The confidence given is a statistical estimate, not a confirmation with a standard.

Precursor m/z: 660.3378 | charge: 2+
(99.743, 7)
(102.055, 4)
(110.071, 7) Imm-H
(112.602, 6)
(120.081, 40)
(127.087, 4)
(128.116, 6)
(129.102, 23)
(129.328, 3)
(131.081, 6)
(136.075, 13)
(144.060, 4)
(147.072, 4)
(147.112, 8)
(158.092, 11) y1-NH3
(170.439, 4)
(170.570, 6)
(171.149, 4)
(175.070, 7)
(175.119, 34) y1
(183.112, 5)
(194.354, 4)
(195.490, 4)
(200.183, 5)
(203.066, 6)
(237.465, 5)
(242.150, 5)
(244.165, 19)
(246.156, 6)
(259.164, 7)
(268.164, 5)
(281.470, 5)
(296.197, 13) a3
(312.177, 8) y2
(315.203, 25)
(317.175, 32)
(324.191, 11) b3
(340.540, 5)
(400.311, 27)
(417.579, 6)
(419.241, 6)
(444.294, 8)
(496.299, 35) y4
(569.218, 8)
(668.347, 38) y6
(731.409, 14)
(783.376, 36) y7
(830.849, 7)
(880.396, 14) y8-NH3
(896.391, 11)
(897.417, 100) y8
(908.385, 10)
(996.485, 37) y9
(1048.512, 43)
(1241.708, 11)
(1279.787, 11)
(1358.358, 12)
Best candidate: (pyro)-QLVVNDGDALHR
Conf.: firm
Could also be: -
Elemental formula: C56H90N18O19
Mass error: -1.5 ppm
Explained intensity: 43%
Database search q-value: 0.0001
Residues whose order the peaks leave open: Q1-V3, G7-D8, A9-L10

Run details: The sample originates from Schistosoma mansoni. Recorded for this sample: material: esophageal fragment of adult worm; time: adult, 45 days after mouse infection. The digestion used trypsin. Measurements were performed with Q Exactive HF as the instrument.